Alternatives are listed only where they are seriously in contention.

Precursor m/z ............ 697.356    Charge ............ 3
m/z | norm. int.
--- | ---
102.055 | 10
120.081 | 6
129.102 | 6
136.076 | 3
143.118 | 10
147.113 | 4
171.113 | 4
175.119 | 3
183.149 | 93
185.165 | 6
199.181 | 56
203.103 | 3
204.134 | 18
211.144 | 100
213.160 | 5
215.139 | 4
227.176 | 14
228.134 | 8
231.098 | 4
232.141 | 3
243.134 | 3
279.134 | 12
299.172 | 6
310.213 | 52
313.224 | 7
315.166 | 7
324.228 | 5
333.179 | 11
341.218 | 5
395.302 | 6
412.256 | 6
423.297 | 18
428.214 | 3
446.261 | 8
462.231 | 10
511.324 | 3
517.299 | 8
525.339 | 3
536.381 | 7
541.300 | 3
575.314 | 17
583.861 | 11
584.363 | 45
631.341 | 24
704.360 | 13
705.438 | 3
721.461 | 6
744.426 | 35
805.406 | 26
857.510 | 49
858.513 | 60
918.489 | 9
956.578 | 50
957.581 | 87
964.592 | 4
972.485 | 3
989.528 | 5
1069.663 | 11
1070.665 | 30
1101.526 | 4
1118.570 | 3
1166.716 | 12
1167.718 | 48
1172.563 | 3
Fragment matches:
175.12 → y1 +R
232.14 → y2 +G
462.23 → y4 +ET
575.31 → y5 +L
704.36 → y6 +E
805.41 → y7 +T
918.49 → y8 +L
989.53 → y9 +A
1118.57 → y10 +E
171.11 → b2 +GL
228.13 → b3 +G
341.22 → b4 +I
972.49 → b11
1101.53 → b12 +E
1172.56 → b13 +A
143.12 → a2
313.22 → a4
102.06 → immonium E
Best candidate: GLGIMGGGSLEEALTELETGR (good)
Modified residues: none | Molecular formula: C87H148N24O33S | Intensity explained: 13% | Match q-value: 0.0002 | Termini: one end was not made by the enzyme | Residues whose order the peaks leave open: G1-L2, M5-E11, E18-T19

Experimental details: Enzyme used for proteolysis: trypsin. Tandem mass spectra were obtained by HCD.